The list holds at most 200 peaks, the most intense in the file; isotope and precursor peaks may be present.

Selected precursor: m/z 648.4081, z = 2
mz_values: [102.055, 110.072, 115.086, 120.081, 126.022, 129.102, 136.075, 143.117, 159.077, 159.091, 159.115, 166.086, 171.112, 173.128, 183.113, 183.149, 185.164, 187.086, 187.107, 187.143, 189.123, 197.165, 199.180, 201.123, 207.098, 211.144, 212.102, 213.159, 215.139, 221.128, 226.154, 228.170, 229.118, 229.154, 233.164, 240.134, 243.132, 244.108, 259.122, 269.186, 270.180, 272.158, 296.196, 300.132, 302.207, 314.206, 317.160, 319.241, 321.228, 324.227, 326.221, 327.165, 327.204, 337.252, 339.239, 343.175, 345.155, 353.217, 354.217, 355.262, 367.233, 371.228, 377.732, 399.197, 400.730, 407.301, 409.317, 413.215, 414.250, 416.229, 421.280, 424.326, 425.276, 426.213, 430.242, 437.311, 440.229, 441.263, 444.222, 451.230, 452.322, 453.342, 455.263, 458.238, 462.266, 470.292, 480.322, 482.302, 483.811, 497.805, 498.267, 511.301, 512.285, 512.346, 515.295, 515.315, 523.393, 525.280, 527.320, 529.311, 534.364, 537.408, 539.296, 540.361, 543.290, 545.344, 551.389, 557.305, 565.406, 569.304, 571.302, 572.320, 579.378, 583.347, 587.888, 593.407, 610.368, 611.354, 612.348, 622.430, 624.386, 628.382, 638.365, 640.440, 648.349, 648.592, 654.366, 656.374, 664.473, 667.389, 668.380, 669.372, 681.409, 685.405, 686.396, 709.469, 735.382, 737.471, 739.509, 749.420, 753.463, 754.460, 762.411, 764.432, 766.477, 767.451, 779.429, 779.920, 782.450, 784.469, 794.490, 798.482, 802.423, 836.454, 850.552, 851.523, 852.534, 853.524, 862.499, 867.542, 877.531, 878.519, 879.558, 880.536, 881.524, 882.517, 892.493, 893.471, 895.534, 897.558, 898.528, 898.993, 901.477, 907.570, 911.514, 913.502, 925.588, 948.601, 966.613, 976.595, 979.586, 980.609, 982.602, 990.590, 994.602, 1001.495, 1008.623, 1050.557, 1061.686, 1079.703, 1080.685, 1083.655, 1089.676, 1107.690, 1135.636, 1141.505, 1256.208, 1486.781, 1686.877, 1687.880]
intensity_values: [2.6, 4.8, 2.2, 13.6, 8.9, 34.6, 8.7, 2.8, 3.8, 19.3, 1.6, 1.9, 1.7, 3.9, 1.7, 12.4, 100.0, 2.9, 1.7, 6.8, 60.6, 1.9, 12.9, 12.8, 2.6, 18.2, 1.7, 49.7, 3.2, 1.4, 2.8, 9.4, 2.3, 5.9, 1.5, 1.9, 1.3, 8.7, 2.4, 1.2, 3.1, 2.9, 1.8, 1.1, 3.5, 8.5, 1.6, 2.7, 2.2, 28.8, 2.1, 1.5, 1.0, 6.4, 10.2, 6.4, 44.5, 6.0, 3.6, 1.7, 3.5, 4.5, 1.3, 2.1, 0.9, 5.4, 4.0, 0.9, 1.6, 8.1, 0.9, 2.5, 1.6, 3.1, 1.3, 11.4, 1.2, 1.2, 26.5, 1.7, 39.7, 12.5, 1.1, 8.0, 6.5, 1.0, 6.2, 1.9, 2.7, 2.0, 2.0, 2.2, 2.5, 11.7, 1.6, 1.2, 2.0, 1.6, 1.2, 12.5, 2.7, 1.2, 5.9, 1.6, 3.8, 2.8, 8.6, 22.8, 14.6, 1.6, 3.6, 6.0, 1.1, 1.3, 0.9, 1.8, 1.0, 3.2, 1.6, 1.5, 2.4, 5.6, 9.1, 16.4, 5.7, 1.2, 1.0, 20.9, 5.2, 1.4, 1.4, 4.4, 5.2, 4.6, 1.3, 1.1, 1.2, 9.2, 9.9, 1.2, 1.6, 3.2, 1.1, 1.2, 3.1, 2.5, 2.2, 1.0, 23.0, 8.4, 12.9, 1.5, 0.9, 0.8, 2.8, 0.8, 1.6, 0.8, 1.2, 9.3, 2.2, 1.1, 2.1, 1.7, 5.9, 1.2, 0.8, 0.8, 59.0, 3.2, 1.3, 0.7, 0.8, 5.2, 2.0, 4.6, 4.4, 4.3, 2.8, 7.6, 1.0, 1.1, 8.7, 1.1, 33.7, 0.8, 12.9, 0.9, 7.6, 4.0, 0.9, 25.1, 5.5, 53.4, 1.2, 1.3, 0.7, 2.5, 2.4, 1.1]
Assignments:
y2 +IG: 189.123
y3 +I: 302.207
y5 +PI: 512.346
y6 +K: 640.440
y7 +V: 739.509
y8 +W: 925.588
y9 +G: 982.602
y10 +T: 1083.655
b2 +LV: 213.159
b3 +T: 314.206
b4 +G: 371.228
b5 +W: 557.305
b6 +V: 656.374
b7 +K: 784.469
b8 +P: 881.524
b8 2+: 441.263
b9 +I: 994.602
b9 2+: 497.805
b10 +I: 1107.690
y2-H2O: 171.112
y11-NH3 2+: 583.347
b3-H2O: 296.196
b4-H2O: 353.217
b5-H2O: 539.296
b6-H2O: 638.365
b7-NH3: 767.451
b9-H2O: 976.595
b10-H2O: 1089.676
b10-H2O 2+: 545.344
a2: 185.164
a5: 529.311
a6: 628.382
a8: 853.524
a9: 966.613
internal TG: 159.077
internal VT-CO: 173.128
internal VT-H2O: 183.113
internal PI-CO: 183.149
internal VT: 201.123
internal PI: 211.144
internal KP: 226.154
internal VK: 228.170
internal GW: 244.108
internal PII: 324.227
internal KPI: 339.239
internal GWV: 343.175
internal TGW: 345.155
internal WVK: 414.250
internal PIII: 437.311
internal VTGW: 444.222
internal KPII: 452.322
internal WVKP: 511.301
imm W: 159.091
Best match: LVTGWVKPIIIG
P(correct): 0.99
Runners-up: n/a
Formula: C64H106N14O14 | Precursor mass error: +0.3 ppm | Matched intensity: 59% | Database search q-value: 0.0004

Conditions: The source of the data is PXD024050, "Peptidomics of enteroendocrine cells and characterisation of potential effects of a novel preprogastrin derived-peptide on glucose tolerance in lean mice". In terms of species, the sample is from Mus musculus. The analysis was done without digesting the sample with a protease. Analysis was carried out on Q Exactive.